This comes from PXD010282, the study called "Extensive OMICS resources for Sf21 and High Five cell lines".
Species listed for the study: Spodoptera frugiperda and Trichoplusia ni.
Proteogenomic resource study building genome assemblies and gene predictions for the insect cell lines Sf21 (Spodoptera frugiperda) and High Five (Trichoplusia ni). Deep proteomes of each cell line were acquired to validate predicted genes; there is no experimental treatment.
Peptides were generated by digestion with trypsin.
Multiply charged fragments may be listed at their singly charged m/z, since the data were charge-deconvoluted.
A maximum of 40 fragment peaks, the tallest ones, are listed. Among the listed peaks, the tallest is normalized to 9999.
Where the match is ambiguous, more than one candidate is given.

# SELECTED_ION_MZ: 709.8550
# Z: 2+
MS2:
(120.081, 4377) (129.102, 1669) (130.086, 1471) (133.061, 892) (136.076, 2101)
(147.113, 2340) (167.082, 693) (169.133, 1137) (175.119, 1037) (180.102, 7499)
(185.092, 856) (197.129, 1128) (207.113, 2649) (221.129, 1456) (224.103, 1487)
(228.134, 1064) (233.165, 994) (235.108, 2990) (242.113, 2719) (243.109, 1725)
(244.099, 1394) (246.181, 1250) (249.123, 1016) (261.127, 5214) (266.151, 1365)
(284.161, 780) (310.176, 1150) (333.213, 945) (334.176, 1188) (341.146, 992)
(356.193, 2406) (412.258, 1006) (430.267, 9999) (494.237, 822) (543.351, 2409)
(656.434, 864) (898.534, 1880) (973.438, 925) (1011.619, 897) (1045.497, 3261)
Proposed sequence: LM[Oxidation]LPENFFTYK, fair, 80%
Observed mass: 1417.695 Da
Annotated peaks:
  147.113 y1+
  310.176 y2+
  1045.497 y8+
  261.127 b2+
  129.102 y1-H2O+
  130.086 y1-NH3+
  197.129 b2-CH4SO+
  341.146 PEN internal
  120.081 Imm-F
  136.076 Imm-Y